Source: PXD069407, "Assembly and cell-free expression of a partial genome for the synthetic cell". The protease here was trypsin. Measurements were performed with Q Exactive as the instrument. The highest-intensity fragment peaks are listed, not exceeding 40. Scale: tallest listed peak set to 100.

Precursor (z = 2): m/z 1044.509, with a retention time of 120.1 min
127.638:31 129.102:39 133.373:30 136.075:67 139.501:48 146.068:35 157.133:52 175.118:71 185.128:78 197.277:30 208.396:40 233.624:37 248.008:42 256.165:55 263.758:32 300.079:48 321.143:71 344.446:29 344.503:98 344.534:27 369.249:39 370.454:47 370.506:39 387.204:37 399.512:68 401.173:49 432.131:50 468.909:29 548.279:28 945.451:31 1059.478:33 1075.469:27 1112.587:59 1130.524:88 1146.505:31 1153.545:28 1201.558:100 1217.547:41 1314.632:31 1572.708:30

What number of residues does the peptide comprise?
It has 18 residues.

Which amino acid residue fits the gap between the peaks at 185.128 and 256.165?
They sit 71.037 apart, and that matches alanine (A) (residue mass 71.037).

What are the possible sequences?
* AIALM(+15.99)EEIAANFSYEMIR - secure, 99%

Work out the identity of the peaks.
136.075 -> imm Y | 157.133 -> a2 | 175.118 -> y1 | 185.128 -> b2 | 256.165 -> b3 | 369.249 -> b4 | 548.279 -> y4 | 945.451 -> y7 | 1059.478 -> y8 | 1130.524 -> y9 | 1201.558 -> y10 | 1314.632 -> y11 | 1572.708 -> y13